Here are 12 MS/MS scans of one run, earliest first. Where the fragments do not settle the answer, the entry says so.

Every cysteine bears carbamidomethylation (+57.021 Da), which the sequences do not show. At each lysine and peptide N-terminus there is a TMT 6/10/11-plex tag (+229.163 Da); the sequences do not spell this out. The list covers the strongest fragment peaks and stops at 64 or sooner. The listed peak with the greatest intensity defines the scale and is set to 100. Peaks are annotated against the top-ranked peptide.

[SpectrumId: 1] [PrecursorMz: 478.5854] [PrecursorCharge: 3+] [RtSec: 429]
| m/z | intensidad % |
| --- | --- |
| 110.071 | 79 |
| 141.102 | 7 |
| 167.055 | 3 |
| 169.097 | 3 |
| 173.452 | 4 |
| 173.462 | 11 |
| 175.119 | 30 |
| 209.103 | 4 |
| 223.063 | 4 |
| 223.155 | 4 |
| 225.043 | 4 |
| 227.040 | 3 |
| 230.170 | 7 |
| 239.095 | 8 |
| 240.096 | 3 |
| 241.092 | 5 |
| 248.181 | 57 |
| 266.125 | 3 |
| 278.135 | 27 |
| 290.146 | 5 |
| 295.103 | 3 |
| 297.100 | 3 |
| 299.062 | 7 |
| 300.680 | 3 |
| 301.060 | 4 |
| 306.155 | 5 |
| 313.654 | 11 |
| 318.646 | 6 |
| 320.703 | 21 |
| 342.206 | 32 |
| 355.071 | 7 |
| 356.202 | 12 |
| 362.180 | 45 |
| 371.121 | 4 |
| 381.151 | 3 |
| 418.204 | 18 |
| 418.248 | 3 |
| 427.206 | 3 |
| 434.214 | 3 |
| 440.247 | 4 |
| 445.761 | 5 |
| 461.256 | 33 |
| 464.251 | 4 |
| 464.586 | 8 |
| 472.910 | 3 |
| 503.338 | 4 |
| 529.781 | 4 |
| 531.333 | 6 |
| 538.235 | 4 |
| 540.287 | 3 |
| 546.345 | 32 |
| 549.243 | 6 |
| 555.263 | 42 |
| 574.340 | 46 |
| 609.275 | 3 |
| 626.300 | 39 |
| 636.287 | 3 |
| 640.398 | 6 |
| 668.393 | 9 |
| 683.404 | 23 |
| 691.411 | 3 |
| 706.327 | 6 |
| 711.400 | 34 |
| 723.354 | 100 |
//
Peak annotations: -
Likeliest peptide: unknown
Precursor neutral mass: 1432.734 Da

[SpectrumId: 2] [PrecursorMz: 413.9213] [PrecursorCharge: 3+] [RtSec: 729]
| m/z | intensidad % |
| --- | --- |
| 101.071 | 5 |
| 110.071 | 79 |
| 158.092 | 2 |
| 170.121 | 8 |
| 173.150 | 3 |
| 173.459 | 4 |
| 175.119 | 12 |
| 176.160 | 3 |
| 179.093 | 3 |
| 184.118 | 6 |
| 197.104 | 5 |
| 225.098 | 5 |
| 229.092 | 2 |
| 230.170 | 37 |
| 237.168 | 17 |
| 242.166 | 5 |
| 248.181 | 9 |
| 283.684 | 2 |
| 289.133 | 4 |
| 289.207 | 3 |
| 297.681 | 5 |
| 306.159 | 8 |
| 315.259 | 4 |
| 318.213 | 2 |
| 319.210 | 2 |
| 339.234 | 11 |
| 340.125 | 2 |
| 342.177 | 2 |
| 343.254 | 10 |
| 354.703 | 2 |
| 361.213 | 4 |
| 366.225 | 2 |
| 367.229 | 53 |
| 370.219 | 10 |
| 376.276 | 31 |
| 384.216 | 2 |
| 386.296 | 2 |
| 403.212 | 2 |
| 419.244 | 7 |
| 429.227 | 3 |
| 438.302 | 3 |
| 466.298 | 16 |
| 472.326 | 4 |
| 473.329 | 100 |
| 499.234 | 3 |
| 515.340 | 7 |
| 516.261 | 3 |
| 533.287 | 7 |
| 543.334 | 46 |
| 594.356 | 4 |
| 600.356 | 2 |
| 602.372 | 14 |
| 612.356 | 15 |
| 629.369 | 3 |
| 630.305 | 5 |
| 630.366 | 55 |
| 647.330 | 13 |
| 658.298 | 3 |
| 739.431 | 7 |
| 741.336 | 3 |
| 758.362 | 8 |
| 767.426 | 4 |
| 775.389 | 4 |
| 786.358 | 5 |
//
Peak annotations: 110.071 = Imm-H, 197.104 = internal SH-CO, 225.098 = internal SH, 230.170 = cleaved tag, 237.168 = y2²⁺, 315.259 = a1, 343.254 = b1, 376.276 = y1, 384.216 = b5²⁺, 386.296 = a2, 473.329 = y2, 515.340 = a3, 543.334 = b3, 602.372 = a4, 612.356 = b4-H2O, 630.366 = b4, 739.431 = a5, 767.426 = b5
Likeliest peptide: LAESHPK [55%]; alternatively other [45%]
Precursor neutral mass: 1238.742 Da

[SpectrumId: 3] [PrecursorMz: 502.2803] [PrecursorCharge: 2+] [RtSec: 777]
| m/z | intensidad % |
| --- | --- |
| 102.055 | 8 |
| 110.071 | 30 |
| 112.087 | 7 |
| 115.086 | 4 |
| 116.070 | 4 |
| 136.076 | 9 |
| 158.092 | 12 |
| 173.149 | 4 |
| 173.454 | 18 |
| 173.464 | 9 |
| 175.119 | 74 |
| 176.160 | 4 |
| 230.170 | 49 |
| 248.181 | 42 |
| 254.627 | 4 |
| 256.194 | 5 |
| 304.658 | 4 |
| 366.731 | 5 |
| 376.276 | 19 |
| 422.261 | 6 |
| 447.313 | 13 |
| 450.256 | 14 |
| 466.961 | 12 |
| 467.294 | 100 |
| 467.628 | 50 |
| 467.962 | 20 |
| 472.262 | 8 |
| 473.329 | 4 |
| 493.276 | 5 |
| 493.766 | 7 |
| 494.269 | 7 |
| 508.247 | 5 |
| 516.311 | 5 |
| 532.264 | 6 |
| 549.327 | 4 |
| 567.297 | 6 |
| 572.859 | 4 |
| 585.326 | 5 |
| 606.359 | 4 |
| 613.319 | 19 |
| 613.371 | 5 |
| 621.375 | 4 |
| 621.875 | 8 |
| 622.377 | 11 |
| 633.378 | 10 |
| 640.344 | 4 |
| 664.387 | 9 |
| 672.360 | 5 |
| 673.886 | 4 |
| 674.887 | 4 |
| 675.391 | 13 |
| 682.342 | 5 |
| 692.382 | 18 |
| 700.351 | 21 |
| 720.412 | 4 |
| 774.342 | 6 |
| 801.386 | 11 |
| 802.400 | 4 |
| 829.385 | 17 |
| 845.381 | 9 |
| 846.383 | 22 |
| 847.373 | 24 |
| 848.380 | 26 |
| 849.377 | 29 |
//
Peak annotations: -
Likeliest peptide: not identified
Precursor neutral mass: 1002.546 Da

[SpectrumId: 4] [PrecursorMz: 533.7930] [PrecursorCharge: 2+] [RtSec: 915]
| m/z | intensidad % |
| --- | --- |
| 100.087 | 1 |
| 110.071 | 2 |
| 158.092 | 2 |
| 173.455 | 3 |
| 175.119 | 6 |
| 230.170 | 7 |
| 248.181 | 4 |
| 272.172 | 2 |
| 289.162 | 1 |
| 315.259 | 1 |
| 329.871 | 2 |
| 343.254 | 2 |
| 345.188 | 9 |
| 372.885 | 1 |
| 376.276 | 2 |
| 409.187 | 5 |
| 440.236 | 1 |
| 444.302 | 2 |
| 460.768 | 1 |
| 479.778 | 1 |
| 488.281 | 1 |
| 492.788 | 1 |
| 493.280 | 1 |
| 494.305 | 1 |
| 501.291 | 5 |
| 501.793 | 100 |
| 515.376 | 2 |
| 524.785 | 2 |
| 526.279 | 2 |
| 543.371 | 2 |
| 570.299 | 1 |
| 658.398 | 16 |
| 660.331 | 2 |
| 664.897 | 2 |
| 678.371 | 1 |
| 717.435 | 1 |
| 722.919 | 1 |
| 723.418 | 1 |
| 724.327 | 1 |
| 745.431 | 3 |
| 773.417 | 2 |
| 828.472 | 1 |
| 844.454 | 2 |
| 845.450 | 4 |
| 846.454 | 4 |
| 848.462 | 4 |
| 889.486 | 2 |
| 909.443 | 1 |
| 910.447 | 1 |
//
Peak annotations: 158.092 = y1-NH3, 175.119 = y1, 230.170 = cleaved tag, 315.259 = a1, 343.254 = b1, 345.188 = y3-CH4SO, 409.187 = y3, 444.302 = b2, 501.793 = precursor-CH4SO²⁺, 515.376 = a3, 524.785 = precursor-H2O²⁺, 543.371 = b3, 658.398 = b4, 660.331 = y6-CH4SO, 717.435 = a5, 724.327 = y6, 745.431 = b5, 828.472 = b6-CH4SO
Likeliest peptide: LTVDSM[Oxidation]R [85%]; alternatively other [15%]
PTMs: oxidation on M6
Error: +2.2 ppm
Intensity explained: 73%
Cleavages seen: 6 of 6
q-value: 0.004
Organism: Homo sapiens
Precursor neutral mass: 1065.571 Da

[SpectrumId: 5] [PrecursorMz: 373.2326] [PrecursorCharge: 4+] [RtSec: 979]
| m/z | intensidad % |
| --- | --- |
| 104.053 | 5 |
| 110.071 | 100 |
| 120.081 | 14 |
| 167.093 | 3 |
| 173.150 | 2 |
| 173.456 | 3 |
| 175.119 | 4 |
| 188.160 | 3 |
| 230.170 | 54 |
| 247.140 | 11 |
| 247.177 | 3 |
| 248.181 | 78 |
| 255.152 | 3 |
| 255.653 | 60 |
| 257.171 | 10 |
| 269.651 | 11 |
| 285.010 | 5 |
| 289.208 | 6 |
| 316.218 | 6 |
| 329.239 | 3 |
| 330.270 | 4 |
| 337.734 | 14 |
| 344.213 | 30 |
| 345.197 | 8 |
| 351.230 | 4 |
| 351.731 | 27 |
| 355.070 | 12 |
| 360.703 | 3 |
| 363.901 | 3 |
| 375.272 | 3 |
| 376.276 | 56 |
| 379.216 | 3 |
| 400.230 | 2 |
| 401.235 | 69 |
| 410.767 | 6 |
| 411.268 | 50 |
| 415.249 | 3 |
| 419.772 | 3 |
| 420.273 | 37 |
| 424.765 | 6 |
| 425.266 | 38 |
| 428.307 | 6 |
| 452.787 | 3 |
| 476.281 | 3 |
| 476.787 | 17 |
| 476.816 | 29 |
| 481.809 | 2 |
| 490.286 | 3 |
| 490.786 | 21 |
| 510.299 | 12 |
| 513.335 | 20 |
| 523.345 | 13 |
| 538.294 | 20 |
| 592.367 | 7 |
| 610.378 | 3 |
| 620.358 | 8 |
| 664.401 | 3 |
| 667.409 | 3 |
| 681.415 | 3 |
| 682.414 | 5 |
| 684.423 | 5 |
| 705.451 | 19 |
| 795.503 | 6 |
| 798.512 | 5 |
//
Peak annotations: -
Likeliest peptide: no confident match
Precursor neutral mass: 1488.901 Da

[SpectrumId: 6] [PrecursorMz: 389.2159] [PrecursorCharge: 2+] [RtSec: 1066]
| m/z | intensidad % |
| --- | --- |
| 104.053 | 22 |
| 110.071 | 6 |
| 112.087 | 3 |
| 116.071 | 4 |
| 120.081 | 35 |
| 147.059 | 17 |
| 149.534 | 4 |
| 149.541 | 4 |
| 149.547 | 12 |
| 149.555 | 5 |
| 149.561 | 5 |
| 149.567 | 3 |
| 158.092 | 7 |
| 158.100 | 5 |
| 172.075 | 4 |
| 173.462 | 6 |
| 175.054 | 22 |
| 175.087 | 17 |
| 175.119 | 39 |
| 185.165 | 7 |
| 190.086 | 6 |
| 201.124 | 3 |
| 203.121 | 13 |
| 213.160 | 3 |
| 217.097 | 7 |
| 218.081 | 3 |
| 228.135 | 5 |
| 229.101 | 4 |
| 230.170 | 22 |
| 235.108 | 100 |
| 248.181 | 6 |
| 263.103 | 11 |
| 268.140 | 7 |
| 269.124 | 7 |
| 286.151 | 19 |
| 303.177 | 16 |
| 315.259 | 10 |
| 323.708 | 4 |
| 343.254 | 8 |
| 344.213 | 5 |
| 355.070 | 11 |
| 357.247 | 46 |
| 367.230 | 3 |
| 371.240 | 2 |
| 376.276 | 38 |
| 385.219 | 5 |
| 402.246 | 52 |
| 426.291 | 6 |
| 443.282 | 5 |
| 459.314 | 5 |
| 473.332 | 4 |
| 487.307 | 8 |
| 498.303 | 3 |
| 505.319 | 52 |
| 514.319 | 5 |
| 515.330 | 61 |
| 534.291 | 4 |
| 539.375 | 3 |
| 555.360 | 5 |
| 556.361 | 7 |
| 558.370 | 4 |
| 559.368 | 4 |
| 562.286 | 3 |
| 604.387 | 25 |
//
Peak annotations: -
Likeliest peptide: unidentified
Precursor neutral mass: 776.417 Da

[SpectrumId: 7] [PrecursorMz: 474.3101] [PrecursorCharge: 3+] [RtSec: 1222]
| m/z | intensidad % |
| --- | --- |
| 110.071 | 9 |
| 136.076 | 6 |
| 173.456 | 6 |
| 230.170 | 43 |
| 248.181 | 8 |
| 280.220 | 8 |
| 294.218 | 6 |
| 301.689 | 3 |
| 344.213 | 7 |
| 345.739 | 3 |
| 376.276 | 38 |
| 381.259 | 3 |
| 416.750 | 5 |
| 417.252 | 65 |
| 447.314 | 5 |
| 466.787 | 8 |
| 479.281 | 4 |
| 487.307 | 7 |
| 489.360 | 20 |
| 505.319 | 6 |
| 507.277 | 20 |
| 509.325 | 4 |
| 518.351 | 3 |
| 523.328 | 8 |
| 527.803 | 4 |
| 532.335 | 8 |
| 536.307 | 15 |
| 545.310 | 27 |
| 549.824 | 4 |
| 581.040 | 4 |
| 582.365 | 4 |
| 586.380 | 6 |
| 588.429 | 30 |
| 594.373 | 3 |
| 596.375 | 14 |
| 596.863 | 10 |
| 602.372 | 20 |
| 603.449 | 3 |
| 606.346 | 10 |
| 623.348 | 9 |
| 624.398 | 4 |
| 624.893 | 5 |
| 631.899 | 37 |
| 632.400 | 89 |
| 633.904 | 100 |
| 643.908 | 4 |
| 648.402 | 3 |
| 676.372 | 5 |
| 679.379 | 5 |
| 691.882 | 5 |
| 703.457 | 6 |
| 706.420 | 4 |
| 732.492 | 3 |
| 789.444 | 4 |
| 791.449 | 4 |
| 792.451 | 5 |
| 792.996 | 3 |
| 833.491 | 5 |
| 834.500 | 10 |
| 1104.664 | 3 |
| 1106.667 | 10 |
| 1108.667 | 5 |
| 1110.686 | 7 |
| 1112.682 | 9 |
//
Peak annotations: 230.170 = cleaved tag, 376.276 = y1, 489.360 = y2, 588.429 = y3, 833.491 = b5
Likeliest peptide: IFELTVIK [35%]; alternatively KLDSAAK at M+1 [5%]; alternatively other [60%]
Precursor neutral mass: 1419.908 Da

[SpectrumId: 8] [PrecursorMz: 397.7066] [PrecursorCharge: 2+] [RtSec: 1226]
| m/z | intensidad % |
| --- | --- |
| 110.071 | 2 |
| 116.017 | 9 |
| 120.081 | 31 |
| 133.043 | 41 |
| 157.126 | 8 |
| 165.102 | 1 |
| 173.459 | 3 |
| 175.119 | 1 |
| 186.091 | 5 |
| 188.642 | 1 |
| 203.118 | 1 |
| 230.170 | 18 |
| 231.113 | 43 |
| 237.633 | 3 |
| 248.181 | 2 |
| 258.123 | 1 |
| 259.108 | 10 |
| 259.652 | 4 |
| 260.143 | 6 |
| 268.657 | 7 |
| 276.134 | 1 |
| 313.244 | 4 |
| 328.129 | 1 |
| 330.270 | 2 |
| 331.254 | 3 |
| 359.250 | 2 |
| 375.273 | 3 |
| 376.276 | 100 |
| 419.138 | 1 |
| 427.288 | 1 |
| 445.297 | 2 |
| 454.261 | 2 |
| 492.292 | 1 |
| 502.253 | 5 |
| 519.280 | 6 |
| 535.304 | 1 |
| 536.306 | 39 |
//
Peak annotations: -
Likeliest peptide: none found
Precursor neutral mass: 793.399 Da

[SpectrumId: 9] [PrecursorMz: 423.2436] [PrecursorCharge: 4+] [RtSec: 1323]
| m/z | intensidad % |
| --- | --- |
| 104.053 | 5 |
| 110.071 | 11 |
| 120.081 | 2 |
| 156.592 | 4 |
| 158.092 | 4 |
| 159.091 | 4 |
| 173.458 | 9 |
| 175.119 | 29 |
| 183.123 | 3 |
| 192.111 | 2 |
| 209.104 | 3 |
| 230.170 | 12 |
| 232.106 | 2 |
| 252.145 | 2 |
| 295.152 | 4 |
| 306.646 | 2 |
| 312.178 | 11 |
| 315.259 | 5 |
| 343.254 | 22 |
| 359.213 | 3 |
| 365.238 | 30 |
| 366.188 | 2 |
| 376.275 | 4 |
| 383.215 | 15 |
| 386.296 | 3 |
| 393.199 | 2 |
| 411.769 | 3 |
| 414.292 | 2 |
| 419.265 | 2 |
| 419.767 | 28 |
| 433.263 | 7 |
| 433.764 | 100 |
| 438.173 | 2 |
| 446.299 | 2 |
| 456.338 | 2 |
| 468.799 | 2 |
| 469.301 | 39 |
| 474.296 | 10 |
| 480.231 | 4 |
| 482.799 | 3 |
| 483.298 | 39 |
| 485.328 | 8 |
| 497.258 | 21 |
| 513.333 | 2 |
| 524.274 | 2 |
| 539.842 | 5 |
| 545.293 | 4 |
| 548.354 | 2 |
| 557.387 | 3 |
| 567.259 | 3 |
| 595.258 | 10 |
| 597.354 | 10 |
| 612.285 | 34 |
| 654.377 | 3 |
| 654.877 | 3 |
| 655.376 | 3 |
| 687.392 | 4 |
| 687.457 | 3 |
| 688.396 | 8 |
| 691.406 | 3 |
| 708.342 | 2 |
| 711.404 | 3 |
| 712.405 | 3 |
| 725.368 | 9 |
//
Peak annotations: -
Likeliest peptide: no peptide assigned
Precursor neutral mass: 1688.945 Da

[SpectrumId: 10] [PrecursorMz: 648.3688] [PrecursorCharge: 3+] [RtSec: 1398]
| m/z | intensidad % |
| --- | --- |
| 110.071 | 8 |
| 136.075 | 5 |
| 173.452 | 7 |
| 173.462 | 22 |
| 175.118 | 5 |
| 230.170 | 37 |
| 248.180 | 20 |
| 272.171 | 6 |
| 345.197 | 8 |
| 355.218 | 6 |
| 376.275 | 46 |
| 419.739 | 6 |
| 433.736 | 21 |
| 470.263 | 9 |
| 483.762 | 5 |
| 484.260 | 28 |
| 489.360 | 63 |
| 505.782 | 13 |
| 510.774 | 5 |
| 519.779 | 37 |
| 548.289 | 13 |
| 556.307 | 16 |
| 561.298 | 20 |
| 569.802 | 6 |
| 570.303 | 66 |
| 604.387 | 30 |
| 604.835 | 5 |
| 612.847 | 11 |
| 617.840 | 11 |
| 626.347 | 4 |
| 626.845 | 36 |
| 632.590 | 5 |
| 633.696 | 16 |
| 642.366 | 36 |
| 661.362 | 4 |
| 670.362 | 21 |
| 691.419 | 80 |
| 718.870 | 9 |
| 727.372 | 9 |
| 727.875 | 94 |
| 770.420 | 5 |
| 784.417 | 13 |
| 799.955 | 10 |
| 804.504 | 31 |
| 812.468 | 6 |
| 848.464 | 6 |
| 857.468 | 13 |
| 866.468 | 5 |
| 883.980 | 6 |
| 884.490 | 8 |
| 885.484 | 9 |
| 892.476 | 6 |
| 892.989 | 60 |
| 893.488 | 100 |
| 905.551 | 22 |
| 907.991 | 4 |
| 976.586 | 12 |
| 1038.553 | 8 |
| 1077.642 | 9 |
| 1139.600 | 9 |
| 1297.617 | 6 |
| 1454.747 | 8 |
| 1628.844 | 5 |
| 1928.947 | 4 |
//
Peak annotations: -
Likeliest peptide: no reliable match
Precursor neutral mass: 1942.085 Da

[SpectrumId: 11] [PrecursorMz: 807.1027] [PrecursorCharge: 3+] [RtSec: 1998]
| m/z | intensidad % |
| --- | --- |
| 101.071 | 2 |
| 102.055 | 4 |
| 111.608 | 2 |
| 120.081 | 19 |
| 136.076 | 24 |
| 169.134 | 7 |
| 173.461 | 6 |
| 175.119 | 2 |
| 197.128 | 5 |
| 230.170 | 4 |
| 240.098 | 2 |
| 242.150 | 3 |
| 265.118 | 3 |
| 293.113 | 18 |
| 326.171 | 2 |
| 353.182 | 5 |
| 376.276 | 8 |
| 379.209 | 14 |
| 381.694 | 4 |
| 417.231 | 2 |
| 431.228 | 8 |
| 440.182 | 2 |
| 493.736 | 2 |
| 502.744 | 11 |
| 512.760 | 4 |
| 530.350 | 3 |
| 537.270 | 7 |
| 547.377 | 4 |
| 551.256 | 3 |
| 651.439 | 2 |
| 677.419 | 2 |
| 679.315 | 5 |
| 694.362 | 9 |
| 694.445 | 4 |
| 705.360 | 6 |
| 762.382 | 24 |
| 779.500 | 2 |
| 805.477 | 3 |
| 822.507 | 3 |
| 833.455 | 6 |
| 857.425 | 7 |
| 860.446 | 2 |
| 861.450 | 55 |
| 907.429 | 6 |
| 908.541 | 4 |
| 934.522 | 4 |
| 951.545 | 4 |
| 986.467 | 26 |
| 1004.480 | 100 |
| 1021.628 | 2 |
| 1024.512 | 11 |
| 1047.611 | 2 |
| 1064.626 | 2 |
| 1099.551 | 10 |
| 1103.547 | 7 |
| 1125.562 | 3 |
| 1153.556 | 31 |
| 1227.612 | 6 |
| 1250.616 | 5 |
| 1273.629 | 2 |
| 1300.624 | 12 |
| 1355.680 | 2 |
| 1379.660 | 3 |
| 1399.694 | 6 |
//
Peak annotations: -
Likeliest peptide: none found
Precursor neutral mass: 2418.286 Da

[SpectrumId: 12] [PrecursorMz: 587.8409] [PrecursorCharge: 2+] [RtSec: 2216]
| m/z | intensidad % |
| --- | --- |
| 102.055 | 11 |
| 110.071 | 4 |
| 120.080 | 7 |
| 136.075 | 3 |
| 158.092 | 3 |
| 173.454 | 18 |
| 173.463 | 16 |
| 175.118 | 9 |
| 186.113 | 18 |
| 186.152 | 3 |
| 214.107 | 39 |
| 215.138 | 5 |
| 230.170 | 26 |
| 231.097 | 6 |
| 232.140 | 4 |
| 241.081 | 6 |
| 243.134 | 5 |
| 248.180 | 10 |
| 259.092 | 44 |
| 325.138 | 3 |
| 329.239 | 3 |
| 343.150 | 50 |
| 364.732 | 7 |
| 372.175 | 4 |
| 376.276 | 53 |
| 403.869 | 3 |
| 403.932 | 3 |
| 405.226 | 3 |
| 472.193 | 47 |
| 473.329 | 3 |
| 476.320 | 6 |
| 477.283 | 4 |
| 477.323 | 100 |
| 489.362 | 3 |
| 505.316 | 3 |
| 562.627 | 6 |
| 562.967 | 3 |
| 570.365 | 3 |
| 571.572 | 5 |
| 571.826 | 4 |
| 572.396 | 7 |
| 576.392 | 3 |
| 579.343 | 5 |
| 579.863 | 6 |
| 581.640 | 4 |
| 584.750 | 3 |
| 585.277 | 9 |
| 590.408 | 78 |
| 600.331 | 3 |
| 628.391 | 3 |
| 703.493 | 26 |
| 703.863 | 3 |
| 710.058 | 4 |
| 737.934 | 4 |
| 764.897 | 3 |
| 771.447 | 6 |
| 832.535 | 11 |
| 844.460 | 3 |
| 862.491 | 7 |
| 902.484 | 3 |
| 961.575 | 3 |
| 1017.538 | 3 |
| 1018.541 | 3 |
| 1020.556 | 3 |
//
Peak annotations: -
Likeliest peptide: no peptide assigned
Precursor neutral mass: 1173.667 Da

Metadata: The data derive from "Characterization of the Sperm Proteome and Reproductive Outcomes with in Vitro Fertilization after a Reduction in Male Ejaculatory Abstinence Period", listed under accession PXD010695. organism=Homo sapiens. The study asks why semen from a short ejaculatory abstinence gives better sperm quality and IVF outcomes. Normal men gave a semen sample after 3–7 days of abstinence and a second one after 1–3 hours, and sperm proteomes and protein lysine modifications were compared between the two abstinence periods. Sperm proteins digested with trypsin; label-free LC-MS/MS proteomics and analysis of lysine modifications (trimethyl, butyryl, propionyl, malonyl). Conditions of this sample: material: sperm from semen; clinical group: normal. The proteins had been digested by trypsin. Fragmentation was carried out by HCD, with Orbitrap Fusion as the instrument.